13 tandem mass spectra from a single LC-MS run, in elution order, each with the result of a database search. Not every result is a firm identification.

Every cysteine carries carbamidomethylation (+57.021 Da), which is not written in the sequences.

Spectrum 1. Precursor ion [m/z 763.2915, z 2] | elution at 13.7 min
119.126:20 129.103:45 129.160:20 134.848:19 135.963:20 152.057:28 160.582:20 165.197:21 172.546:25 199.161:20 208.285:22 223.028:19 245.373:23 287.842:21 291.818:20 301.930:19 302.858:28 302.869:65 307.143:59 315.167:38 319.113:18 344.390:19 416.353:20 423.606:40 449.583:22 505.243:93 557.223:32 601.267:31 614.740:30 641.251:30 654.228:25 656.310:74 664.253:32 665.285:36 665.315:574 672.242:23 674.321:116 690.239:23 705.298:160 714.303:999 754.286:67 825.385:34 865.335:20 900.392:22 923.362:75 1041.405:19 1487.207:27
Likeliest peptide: KADS[Phospho]RSES[Phospho]PTCK, uncertain; KADSRS[Phospho]ES[Phospho]PTCK, outside chance
Assigned peaks (best match): 129.103 (y1-H2O), 307.143 (y2), 315.167 (b3), 505.243 (y4), 557.223 (y9-H3PO4 2+), 614.740 (y10-H3PO4 2+), 641.251 (b11-H3PO4 2+), 654.228 (y5-H2O), 672.242 (y5), 690.239 (b11 2+), 714.303 (precursor-H3PO4 2+), 754.286 (precursor-H2O 2+), 923.362 (b8-H3PO4)

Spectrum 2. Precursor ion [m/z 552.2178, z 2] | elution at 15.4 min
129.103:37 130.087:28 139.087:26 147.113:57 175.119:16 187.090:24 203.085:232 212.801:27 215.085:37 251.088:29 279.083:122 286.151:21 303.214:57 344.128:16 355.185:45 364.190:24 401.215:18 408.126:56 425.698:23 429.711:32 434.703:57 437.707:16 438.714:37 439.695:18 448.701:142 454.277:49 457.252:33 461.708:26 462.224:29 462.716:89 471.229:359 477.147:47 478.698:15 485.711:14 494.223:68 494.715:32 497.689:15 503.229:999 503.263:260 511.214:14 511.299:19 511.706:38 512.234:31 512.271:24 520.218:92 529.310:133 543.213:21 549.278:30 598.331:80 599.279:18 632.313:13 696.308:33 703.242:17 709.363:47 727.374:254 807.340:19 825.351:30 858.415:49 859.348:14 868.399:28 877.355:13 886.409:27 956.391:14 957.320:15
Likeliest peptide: M[Oxidation]MES[Phospho]PERK, secure
Mods: oxidation on M1 and phosphorylation on S4
Formula: C40H71N12O18PS2
Monoisotopic mass: 1102.4188 Da
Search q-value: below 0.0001
Assigned peaks: 129.103 (y1-H2O), 130.087 (y1-NH3), 147.113 (y1), 215.085 (b2-CH4SO), 251.088 (a2), 279.083 (b2), 286.151 (int(ER)), 303.214 (y2), 344.128 (b3-CH4SO), 364.190 (y6-H3PO4 2+), 408.126 (b3), 429.711 (y7-H3PO4 2+), 477.147 (b4-H3PO4), 478.698 (y7 2+), 503.229 (precursor-H3PO4 2+), 511.299 (y4-H2O), 520.218 (precursor-CH4SO 2+), 529.310 (y4), 543.213 (precursor-H2O 2+), 598.331 (y5-H3PO4), 696.308 (y5), 703.242 (b6-H3PO4), 727.374 (y6-H3PO4), 807.340 (y6-H2O), 825.351 (y6), 858.415 (y7-H3PO4), 859.348 (b7-H3PO4), 956.391 (y7), 957.320 (b7)

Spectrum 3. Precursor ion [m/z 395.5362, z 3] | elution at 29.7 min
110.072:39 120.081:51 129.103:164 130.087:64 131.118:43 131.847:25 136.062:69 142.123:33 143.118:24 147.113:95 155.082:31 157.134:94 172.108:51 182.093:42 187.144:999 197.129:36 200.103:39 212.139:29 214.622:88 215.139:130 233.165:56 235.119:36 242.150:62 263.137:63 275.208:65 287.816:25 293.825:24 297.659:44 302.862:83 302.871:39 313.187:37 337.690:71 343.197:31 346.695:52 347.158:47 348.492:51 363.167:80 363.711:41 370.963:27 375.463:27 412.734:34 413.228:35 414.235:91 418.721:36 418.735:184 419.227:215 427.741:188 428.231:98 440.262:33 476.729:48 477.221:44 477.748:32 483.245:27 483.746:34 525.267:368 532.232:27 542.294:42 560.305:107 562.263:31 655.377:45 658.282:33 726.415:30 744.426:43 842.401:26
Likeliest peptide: TLQALS[Phospho]SEKK, uncertain; TLQALSS[Phospho]EKK, outside chance
Assigned peaks (best match): 129.103 (y1-H2O), 130.087 (y1-NH3), 147.113 (y1), 187.144 (a2), 197.129 (b2-H2O), 215.139 (b2), 275.208 (y2), 313.187 (int(LQA)), 343.197 (b3), 414.235 (b4), 476.729 (y8-H2O 2+), 477.221 (y8-NH3 2+), 560.305 (y5-H3PO4), 658.282 (y5), 744.426 (y7-H3PO4), 842.401 (y7)

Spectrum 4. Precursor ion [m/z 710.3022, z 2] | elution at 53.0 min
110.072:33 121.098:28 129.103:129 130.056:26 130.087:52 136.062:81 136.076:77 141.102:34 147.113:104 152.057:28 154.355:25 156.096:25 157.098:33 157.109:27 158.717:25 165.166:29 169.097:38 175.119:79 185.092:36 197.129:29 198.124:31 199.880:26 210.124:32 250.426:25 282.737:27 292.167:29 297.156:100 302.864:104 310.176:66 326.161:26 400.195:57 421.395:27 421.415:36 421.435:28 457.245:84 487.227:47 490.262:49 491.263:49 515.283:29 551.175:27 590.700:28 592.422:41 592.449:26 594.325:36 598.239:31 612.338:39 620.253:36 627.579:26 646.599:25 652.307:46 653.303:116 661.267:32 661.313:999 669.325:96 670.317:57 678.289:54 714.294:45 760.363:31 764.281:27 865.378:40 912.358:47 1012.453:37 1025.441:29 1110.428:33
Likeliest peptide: RQDSPS[Phospho]PDFYK, probable
Mods: phosphorylation on S6
Formula: C59H87N16O23P
Monoisotopic mass: 1418.5868 Da
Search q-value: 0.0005
Assigned peaks: 129.103 (y1-H2O), 130.087 (y1-NH3), 136.076 (imm. Y), 147.113 (y1), 157.098 (int(SP-CO)), 185.092 (int(SP)), 292.167 (y2-H2O), 310.176 (y2), 326.161 (y5-H2O 2+), 400.195 (b3), 457.245 (y3), 487.227 (b4), 653.303 (b6-H3PO4), 661.313 (precursor-H3PO4 2+), 669.325 (y5), 865.378 (b8-H3PO4), 1012.453 (b9-H3PO4), 1110.428 (b9)

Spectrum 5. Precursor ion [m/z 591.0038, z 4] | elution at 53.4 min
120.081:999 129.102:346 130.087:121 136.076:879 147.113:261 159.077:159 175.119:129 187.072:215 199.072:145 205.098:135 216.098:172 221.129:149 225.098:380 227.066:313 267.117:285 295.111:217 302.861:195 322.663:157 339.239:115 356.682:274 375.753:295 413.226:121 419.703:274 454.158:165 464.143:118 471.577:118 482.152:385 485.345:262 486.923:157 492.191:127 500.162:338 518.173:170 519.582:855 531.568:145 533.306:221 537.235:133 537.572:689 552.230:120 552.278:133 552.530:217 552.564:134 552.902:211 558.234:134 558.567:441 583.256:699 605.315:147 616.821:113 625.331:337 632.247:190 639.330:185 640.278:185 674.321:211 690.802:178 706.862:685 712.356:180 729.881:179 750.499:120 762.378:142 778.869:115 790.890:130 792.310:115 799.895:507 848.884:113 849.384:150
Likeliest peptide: EDDGTFGEYS[Phospho]DAEDHKPLKK, probable
Mods: phosphorylation on S10
Formula: C98H146N25O41P
Monoisotopic mass: 2359.9846 Da
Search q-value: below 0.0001
Assigned peaks: 120.081 (imm. F), 129.102 (y1-H2O), 130.087 (y1-NH3), 136.076 (imm. Y), 147.113 (y1), 227.066 (b2-H2O), 339.239 (int(KPL)), 375.753 (y6 2+), 485.345 (y4), 500.162 (b5-H2O), 518.173 (b5), 533.306 (y9 2+), 625.331 (y11-H3PO4 2+), 674.321 (y11 2+), 706.862 (y12-H3PO4 2+), 750.499 (y6), 799.895 (y14-H3PO4 2+), 848.884 (y14 2+), 849.384 (y14 2+ isotope)

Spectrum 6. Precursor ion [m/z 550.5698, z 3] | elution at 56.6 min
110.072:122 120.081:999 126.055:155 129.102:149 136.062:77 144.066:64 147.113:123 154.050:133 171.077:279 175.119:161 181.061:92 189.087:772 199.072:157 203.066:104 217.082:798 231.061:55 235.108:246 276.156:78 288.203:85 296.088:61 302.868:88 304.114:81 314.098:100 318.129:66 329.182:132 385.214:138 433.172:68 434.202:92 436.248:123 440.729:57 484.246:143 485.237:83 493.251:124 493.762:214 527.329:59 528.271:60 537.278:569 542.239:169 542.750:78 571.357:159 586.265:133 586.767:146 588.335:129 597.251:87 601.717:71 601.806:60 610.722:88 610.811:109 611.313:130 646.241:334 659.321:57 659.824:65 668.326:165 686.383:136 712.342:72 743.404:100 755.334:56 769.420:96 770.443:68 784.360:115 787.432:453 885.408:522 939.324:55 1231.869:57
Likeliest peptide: ESDFSDTLS[Phospho]PSKEK, secure
Mods: phosphorylation on S9
Formula: C66H105N16O31P
Monoisotopic mass: 1648.6869 Da
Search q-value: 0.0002
Assigned peaks: 120.081 (imm. F), 129.102 (y1-H2O), 147.113 (y1), 189.087 (a2), 199.072 (b2-H2O), 203.066 (int(SD)), 217.082 (b2), 235.108 (int(FS)), 276.156 (y2), 304.114 (a3), 314.098 (b3-H2O), 329.182 (y6-H3PO4 2+), 436.248 (y8-H3PO4 2+), 485.237 (y8 2+), 493.762 (y9-H3PO4 2+), 537.278 (y10-H3PO4 2+), 542.750 (y9 2+), 586.265 (y10 2+), 586.767 (y10 2+ isotope), 588.335 (y5), 610.811 (y11-H3PO4 2+), 611.313 (y11-H3PO4 2+ isotope), 668.326 (y12-H3PO4 2+), 755.334 (y6), 770.443 (y7-H3PO4)

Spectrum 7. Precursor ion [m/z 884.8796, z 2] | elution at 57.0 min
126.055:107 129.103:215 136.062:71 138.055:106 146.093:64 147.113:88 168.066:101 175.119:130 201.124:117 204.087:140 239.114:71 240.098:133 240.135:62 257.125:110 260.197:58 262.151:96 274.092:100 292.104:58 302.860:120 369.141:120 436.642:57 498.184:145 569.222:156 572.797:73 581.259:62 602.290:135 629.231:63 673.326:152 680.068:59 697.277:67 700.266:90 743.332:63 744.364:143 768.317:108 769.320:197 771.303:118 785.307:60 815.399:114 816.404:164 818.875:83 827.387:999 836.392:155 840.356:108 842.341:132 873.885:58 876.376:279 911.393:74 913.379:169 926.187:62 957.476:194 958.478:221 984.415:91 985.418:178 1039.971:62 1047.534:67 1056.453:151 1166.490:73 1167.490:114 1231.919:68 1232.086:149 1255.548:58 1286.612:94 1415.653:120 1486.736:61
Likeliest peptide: QQEEAQAAAAAAS[Phospho]AESR, favoured; QQEEAQAAAAAASAES[Phospho]R, outside chance
Assigned peaks (best match): 175.119 (y1), 239.114 (b2-H2O), 240.098 (b2-NH3), 257.125 (b2), 262.151 (y2), 369.141 (b3-NH3), 498.184 (b4-NH3), 569.222 (b5-NH3), 602.290 (y6-H3PO4), 629.231 (y5), 673.326 (y7-H3PO4), 697.277 (b6-NH3), 700.266 (y6), 744.364 (y8-H3PO4), 768.317 (b7-NH3), 771.303 (y7), 815.399 (y9-H3PO4), 842.341 (y8), 913.379 (y9), 957.476 (y11-H3PO4), 958.478 (y11-H3PO4 isotope), 984.415 (y10), 1166.490 (y12-NH3)

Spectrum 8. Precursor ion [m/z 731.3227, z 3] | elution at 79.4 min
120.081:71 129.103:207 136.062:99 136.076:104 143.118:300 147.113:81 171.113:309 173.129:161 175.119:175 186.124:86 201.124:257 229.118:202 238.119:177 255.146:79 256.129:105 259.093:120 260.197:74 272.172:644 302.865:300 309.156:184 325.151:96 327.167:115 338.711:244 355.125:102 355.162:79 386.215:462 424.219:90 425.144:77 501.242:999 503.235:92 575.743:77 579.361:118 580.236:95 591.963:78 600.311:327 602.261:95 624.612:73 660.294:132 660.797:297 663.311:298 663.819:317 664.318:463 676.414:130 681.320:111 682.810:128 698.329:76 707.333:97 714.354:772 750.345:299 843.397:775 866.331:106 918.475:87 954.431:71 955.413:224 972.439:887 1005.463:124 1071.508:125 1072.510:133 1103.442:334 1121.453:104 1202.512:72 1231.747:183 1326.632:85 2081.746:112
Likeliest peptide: GLSS[Phospho]PEQSPGTVEENVDNPR, favoured; GLS[Phospho]SPEQSPGTVEENVDNPR, outside chance
Assigned peaks (best match): 143.118 (a2), 171.113 (b2), 173.129 (int(LS-CO)), 175.119 (y1), 201.124 (int(LS)), 229.118 (int(VE)), 238.119 (int(PGT-H2O)), 255.146 (y2-NH3), 256.129 (int(PGT)), 259.093 (int(EE)), 272.172 (y2), 327.167 (b4-H3PO4), 355.162 (int(PEQ)), 386.215 (y3), 424.219 (b5-H3PO4), 425.144 (b4), 501.242 (y4), 600.311 (y5), 663.819 (y12 2+), 664.318 (y12 2+ isotope), 681.320 (b7-H3PO4), 698.329 (y13-H2O 2+), 707.333 (y13 2+), 714.354 (y6), 843.397 (y7), 866.331 (b8), 954.431 (y8-H2O), 955.413 (y8-NH3), 972.439 (y8), 1071.508 (y9), 1072.510 (y9 isotope), 1103.442 (b11-H2O), 1121.453 (b11), 1202.512 (b12-H2O), 1326.632 (y12)

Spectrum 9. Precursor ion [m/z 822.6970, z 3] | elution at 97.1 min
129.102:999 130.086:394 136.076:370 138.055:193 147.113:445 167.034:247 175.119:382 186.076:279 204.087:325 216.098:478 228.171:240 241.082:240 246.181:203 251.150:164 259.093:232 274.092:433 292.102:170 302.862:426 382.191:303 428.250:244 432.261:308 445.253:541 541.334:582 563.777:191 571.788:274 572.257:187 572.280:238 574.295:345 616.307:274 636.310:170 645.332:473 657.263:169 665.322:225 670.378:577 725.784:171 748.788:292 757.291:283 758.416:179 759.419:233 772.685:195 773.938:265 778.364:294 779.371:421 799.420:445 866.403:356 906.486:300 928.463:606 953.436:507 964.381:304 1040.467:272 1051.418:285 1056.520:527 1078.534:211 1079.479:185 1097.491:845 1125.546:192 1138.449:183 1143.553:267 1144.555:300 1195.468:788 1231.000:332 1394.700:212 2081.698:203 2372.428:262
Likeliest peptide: KVAELEEEQSQGSSSYS[Phospho]DWVK, secure
Mods: phosphorylation on S17
Formula: C102H157N26O43P
Monoisotopic mass: 2465.0635 Da
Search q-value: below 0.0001
Assigned peaks: 129.102 (y1-H2O), 130.086 (y1-NH3), 136.076 (imm. Y), 147.113 (y1), 216.098 (int(QS)), 228.171 (b2), 241.082 (int(EE-H2O)), 246.181 (y2), 259.093 (int(EE)), 428.250 (b4), 432.261 (y3), 541.334 (b5), 572.280 (b10 2+), 616.307 (y5-H3PO4), 636.310 (b11 2+), 670.378 (b6), 779.371 (y6-H3PO4), 799.420 (b7), 866.403 (y7-H3PO4), 928.463 (b8), 953.436 (y8-H3PO4), 964.381 (y7), 1040.467 (y9-H3PO4), 1051.418 (y8), 1056.520 (b9), 1097.491 (y10-H3PO4), 1125.546 (b10-H2O), 1138.449 (y9), 1143.553 (b10), 1144.555 (b10 isotope), 1195.468 (y10)

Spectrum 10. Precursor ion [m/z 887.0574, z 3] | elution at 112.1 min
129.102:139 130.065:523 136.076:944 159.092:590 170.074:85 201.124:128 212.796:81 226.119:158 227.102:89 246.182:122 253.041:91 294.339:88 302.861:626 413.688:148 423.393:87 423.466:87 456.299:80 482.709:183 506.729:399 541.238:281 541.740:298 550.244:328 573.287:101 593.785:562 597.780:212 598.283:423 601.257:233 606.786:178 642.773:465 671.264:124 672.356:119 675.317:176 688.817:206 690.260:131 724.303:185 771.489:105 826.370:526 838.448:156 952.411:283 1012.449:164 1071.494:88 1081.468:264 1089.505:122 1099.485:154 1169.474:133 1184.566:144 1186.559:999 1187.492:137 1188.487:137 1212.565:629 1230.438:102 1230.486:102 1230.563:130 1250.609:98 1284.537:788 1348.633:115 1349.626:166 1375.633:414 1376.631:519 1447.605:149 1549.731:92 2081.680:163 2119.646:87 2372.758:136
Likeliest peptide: ERADEPQWSLYPSDSQVS[Phospho]EEVK, probable
Mods: phosphorylation on S18
Formula: C111H168N29O45P
Monoisotopic mass: 2658.1487 Da
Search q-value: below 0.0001
Assigned peaks: 129.102 (y1-H2O), 136.076 (imm. Y), 159.092 (imm. W), 201.124 (int(SL)), 226.119 (int(PQ)), 227.102 (int(EP)), 246.182 (y2), 413.688 (b7 2+), 506.729 (b8 2+), 541.238 (b9-H2O 2+), 541.740 (b9-H2O 2+ isotope), 550.244 (b9 2+), 573.287 (y5-H3PO4), 593.785 (y11-H3PO4 2+), 597.780 (b10-H2O 2+), 601.257 (b5), 606.786 (b10 2+), 642.773 (y11 2+), 671.264 (y5), 672.356 (y6-H3PO4), 675.317 (y12-H3PO4 2+), 724.303 (y12 2+), 826.370 (b7), 1012.449 (b8), 1071.494 (a9), 1081.468 (b9-H2O), 1089.505 (y10-H3PO4), 1099.485 (b9), 1169.474 (y10-H2O), 1184.566 (a10), 1186.559 (y11-H3PO4), 1187.492 (y10), 1188.487 (y10 isotope), 1212.565 (b10), 1284.537 (y11), 1349.626 (y12-H3PO4), 1375.633 (b11), 1376.631 (b11 isotope), 1447.605 (y12), 1549.731 (y14-H3PO4)

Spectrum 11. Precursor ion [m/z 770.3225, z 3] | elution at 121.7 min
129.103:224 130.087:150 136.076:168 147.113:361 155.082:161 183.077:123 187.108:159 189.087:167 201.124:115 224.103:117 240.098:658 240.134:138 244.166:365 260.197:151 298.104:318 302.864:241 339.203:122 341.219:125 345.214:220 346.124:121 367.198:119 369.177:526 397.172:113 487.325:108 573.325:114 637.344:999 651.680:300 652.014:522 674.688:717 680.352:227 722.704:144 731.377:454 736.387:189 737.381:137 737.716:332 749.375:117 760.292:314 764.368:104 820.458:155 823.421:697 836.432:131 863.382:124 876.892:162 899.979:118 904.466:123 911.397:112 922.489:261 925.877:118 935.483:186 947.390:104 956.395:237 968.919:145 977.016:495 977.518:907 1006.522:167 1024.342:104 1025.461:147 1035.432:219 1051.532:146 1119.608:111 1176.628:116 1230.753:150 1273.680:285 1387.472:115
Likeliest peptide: S[Phospho]PLSPDT[Phospho]PSSEEVSYEVTPK, uncertain; SPLS[Phospho]PDT[Phospho]PSSEEVSYEVTPK, outside chance; S[Phospho]PLS[Phospho]PDTPSSEEVSYEVTPK, outside chance
Assigned peaks (best match): 129.103 (y1-H2O), 130.087 (y1-NH3), 136.076 (imm. Y), 147.113 (y1), 244.166 (y2), 345.214 (y3), 346.124 (int(SEE)), 367.198 (b4-H3PO4), 573.325 (y5), 736.387 (y6), 760.292 (b7-H3PO4), 823.421 (y7), 922.489 (y8), 1024.342 (b9-H2O), 1051.532 (y9), 1387.472 (b12)

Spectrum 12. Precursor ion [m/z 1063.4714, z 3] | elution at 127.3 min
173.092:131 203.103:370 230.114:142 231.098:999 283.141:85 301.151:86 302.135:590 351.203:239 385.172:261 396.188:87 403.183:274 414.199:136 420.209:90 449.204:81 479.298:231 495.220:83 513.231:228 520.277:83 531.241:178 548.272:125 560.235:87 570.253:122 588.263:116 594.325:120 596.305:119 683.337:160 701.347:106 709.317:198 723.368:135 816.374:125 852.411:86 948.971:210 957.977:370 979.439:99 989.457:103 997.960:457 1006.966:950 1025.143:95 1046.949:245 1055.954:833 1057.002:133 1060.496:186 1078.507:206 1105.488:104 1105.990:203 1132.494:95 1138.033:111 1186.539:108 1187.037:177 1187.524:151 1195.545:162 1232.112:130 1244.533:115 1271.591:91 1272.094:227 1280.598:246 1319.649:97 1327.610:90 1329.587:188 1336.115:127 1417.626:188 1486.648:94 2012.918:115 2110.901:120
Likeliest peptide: TEATQGLDYVPSAGTIS[Phospho]PTSS[Phospho]LEEDKGFK, probable; TEATQGLDYVPSAGTIS[Phospho]PTS[Phospho]SLEEDKGFK, outside chance
Mods: phosphorylation on S17 and phosphorylation on S21
Formula: C131H208N32O56P2
Monoisotopic mass: 3187.3887 Da
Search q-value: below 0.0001
Assigned peaks (best match): 173.092 (int(AT)), 203.103 (a2), 230.114 (int(TQ)), 231.098 (b2), 283.141 (int(ATQ-H2O)), 301.151 (int(ATQ)), 302.135 (b3), 351.203 (y3), 385.172 (b4-H2O), 403.183 (b4), 414.199 (int(QGLD)), 449.204 (int(GLDY)), 479.298 (y4), 513.231 (b5-H2O), 531.241 (b5), 570.253 (b6-H2O), 588.263 (b6), 594.325 (y5), 683.337 (b7-H2O), 701.347 (b7), 709.317 (y12 2+), 723.368 (y6), 816.374 (b8), 852.411 (y7), 979.439 (b9), 1006.966 (y19-H3PO4 2+), 1046.949 (y19-H2O 2+), 1055.954 (y19 2+), 1060.496 (b10-H2O), 1078.507 (b10), 1105.488 (y20 2+), 1105.990 (y20 2+ isotope), 1132.494 (y9), 1138.033 (y21-H3PO4 2+), 1195.545 (y22-H3PO4 2+), 1244.533 (y22 2+), 1280.598 (y24-H3PO4 2+), 1319.649 (y12-H3PO4), 1329.587 (y24 2+), 1417.626 (y12), 1486.648 (y13-H3PO4), 2012.918 (y19-H3PO4), 2110.901 (y19)

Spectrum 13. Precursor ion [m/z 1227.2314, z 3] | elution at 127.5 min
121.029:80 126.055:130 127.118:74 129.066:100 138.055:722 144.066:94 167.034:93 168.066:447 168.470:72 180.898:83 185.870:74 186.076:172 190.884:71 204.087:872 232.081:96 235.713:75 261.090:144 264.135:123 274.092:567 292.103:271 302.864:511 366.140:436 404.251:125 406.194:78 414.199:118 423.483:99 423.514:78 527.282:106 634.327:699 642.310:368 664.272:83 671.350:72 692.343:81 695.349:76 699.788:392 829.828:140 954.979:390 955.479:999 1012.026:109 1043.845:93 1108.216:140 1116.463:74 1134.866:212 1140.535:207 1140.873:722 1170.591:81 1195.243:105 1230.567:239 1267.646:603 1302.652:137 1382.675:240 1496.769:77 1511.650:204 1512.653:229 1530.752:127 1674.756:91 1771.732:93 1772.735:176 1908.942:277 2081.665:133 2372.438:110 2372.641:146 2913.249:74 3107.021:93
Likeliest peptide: MEPPS[Phospho]PTQEGGPGQNALPSTQLDPGGALMAHESGLK, uncertain; MEPPSPT[Phospho]QEGGPGQNALPSTQLDPGGALMAHESGLK, outside chance
Assigned peaks (best match): 261.090 (b2), 404.251 (y4), 634.327 (y13 2+), 954.979 (y19 2+), 1140.535 (y34 3+), 1140.873 (y34 3+ isotope), 1170.591 (y12), 1267.646 (y13), 1382.675 (y14), 1771.732 (b17), 1772.735 (b17 isotope), 1908.942 (y19)

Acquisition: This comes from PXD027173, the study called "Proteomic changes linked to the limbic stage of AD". This one is from Homo sapiens. The sample: material: brain tissue, entorhinal cortex; clinical group: Alzheimer's disease (Braak stage III-IV); extract: Fe(III)-IMAC phosphopeptide enrichment. Enzymatic digestion was performed using trypsin. Recorded with HCD fragmentation (instrument: Q Exactive HF).